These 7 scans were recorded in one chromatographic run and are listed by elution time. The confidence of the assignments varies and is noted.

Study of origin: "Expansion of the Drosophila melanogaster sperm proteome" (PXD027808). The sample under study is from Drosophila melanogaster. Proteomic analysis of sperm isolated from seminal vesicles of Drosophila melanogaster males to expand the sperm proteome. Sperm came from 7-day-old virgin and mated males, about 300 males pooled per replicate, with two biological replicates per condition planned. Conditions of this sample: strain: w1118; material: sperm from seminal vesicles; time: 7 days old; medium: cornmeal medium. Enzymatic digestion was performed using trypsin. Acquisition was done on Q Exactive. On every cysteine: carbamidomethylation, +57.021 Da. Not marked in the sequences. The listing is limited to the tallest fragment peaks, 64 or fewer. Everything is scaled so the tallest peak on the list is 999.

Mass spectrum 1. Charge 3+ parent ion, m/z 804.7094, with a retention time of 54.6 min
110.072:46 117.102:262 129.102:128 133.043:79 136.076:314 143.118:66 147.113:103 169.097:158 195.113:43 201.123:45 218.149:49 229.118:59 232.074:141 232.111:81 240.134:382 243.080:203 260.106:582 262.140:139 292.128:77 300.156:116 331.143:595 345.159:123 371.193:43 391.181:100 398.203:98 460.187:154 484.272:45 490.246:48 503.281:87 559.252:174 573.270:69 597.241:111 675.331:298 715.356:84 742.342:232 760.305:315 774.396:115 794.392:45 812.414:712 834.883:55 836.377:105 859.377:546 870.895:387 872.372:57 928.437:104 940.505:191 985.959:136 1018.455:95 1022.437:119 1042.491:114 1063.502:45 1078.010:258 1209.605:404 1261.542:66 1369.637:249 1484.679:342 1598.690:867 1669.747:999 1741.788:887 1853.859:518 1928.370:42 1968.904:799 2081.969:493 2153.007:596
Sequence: VCALDIAAN(deam)NCPGDKPPQVEDK
ID confidence: likely, 80%
Other contenders: VCALDIAANN(deam)CPGDKPPQVEDK [long shot, 20%]
Localization is not certain.
Peak assignments, assuming the first: 129.102 -> y1-H2O | 133.043 -> imm(C(cam)) | 147.113 -> y1 | 195.113 -> internal PP | 201.123 -> internal LD-CO | 229.118 -> internal LD | 232.074 -> internal CA | 232.111 -> a2 | 260.106 -> b2 | 262.140 -> y2 | 300.156 -> internal ALD | 331.143 -> b3 | 345.159 -> internal CAL | 371.193 -> internal DIAA | 391.181 -> y3 | 398.203 -> internal PGDK | 460.187 -> internal CALD | 490.246 -> y4 | 559.252 -> b5 | 715.356 -> y6 | 742.342 -> y13++ | 794.392 -> y7-H2O | 812.414 -> y7 | 870.895 -> y16++ | 940.505 -> y8 | 1209.605 -> y11 | 1369.637 -> y12 | 1598.690 -> y14 | 1669.747 -> y15 | 1853.859 -> y17 | 1968.904 -> y18 | 2081.969 -> y19 | 2153.007 -> y20

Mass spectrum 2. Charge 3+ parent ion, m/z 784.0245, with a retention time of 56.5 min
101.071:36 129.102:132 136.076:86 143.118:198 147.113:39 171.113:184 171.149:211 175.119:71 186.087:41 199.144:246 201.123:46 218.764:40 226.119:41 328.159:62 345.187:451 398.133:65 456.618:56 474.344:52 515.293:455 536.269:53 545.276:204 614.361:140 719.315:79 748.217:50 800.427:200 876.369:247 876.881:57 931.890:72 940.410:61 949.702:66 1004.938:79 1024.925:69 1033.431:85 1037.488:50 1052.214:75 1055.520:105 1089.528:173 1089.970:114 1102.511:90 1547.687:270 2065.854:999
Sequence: KAVGGGGARDSDSGTDSDGDAAAPSK selected as M+1
ID confidence: toss-up, 60%
Peak assignments: 129.102 -> y1-H2O | 147.113 -> y1 | 536.269 -> b12++ | 876.369 -> y18++ | 931.890 -> y20-NH3++ | 940.410 -> y20++ | 1033.431 -> y11

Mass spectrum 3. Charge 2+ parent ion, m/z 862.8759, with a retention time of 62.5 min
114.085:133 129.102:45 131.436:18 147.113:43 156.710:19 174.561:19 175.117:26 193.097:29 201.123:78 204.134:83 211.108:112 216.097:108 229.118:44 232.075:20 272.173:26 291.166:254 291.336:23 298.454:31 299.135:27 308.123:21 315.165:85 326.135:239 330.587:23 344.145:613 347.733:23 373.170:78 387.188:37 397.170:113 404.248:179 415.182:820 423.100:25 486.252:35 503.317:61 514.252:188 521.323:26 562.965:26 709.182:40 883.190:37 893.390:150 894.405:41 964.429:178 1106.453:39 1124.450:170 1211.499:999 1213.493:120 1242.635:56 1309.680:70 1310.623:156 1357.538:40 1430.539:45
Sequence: (ac)-VSDAVSCACDDVISGK
ID confidence: very likely, 90%
Peak assignments: 129.102 -> y1-H2O | 147.113 -> y1 | 201.123 -> a2 | 204.134 -> y2 | 211.108 -> b2-H2O | 229.118 -> b2 | 232.075 -> internal CA | 291.166 -> y3 | 326.135 -> b3-H2O | 344.145 -> b3 | 373.170 -> internal SDAV | 387.188 -> a4 | 397.170 -> b4-H2O | 404.248 -> y4 | 415.182 -> b4 | 486.252 -> a5 | 503.317 -> y5 | 514.252 -> b5 | 964.429 -> y9 | 1106.453 -> y10-H2O | 1211.499 -> y11

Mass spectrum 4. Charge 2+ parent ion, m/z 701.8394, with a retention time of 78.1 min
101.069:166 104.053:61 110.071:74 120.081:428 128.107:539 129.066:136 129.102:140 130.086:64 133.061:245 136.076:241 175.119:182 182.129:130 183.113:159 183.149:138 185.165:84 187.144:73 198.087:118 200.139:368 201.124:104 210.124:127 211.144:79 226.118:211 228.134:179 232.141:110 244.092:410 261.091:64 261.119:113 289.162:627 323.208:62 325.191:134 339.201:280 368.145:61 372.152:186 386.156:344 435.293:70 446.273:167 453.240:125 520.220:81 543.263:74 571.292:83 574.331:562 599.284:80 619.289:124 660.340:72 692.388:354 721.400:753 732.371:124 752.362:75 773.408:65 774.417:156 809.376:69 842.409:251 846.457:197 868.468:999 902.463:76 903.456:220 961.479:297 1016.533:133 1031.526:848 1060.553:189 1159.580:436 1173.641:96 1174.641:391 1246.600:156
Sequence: N(deam)QQYFFGATIGR
ID confidence: very likely, 85%
Other contenders: NQ(deam)QYFFGATIGR [long shot, 15%]
Localization is not certain.
Peak assignments, assuming the first: 120.081 -> imm(F) | 136.076 -> imm(Y) | 175.119 -> y1 | 232.141 -> y2 | 244.092 -> b2 | 372.152 -> b3 | 446.273 -> y4 | 571.292 -> y10-H2O++ | 574.331 -> y6 | 721.400 -> y7 | 868.468 -> y8 | 1031.526 -> y9 | 1159.580 -> y10

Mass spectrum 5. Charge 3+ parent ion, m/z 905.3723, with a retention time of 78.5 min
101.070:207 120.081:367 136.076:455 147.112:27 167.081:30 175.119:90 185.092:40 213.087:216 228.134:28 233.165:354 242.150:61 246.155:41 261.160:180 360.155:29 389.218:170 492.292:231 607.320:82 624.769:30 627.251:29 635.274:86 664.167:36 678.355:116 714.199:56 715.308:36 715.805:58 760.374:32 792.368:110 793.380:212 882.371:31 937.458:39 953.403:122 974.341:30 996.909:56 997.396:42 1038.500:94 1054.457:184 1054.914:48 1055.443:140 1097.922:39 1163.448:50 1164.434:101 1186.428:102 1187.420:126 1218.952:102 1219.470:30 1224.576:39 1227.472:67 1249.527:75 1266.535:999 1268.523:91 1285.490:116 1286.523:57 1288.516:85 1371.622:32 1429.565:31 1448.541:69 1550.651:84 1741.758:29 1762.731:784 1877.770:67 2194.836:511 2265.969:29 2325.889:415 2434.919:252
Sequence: FLQMSDDDPDVYPDTCDADFVAR + a sodium ion in place of a proton (+21.982 Da) (site open)
ID confidence: very likely, 90%
Peak assignments: 101.070 -> imm(Q) | 120.081 -> imm(F) | 136.076 -> imm(Y) | 175.119 -> y1 | 185.092 -> internal DP-CO | 213.087 -> internal DP | 233.165 -> a2 | 242.150 -> internal LQ | 246.155 -> y2 | 261.160 -> b2 | 389.218 -> b3 | 492.292 -> y4 | 607.320 -> y5 | 624.769 -> y11-H2O++ | 678.355 -> y6 | 715.308 -> y12++ | 715.805 -> y12++ 13C | 793.380 -> y7 | 953.403 -> y8 | 996.909 -> y17++ | 1054.457 -> y9 | 1097.922 -> y19++ | 1163.448 -> y20++ | 1186.428 -> b10 | 1218.952 -> y21-NH3++ | 1227.472 -> y21++ | 1249.527 -> y11-NH3 | 1266.535 -> y11 | 1285.490 -> b11 | 1448.541 -> b12 | 1762.731 -> y15 | 1877.770 -> y16 | 2194.836 -> y19 | 2325.889 -> y20

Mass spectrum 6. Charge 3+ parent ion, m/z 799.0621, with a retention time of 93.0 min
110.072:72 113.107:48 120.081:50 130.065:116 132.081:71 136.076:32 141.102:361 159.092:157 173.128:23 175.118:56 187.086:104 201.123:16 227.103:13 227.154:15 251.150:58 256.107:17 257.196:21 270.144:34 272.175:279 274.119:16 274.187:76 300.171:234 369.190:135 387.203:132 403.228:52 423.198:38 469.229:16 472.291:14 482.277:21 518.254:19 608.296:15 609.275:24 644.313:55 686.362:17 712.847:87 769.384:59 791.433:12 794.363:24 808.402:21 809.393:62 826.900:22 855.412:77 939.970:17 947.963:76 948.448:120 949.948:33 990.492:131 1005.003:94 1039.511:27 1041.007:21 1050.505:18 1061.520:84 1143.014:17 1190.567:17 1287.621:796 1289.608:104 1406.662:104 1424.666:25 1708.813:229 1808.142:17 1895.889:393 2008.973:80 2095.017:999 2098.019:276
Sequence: LWSLWGN(deam)LHPEAPVFEDEVR
ID confidence: near certain, 99%
Peak assignments: 110.072 -> imm(H) | 120.081 -> imm(F) | 159.092 -> imm(W) | 173.128 -> internal SL-CO | 175.118 -> y1 | 201.123 -> internal SL | 227.103 -> internal PE | 251.150 -> internal LH | 256.107 -> internal WS-H2O | 272.175 -> a2 | 274.119 -> internal WS | 274.187 -> y2 | 300.171 -> b2 | 369.190 -> b3-H2O | 387.203 -> b3 | 403.228 -> y3 | 423.198 -> internal GN(deam)LH | 482.277 -> b4-H2O | 518.254 -> y4 | 644.313 -> y11++ | 686.362 -> b5 | 712.847 -> y12++ | 769.384 -> y13++ | 794.363 -> y6 | 826.900 -> y14++ | 855.412 -> y15++ | 948.448 -> y16++ | 990.492 -> y8 | 1005.003 -> y17++ | 1039.511 -> y18-H2O++ | 1061.520 -> y9 | 1190.567 -> y10 | 1287.621 -> y11 | 1406.662 -> y12-H2O | 1424.666 -> y12 | 1895.889 -> y16 | 2008.973 -> y17

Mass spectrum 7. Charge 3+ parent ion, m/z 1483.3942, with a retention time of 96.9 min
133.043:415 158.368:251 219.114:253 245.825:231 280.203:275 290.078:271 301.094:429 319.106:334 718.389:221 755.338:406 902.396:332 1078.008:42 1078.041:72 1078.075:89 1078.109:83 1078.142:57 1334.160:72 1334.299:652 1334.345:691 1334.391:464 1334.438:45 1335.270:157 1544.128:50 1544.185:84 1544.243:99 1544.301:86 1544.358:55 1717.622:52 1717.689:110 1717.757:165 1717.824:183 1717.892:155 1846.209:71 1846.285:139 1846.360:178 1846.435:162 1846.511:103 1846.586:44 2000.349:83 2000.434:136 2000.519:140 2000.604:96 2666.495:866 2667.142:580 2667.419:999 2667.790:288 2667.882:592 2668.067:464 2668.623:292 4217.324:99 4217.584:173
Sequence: ASCEPPIFLELSYYGTCAEERPIVLVGQGITYDAGGLCLK selected as M+1
ID confidence: toss-up, 60%
Peak assignments: 133.043 -> imm(C(cam)) | 301.094 -> b3-H2O | 319.106 -> b3 | 718.389 -> y7 | 755.338 -> b7 | 902.396 -> b8 | 1717.824 -> b31-NH3++ | 2000.519 -> y36++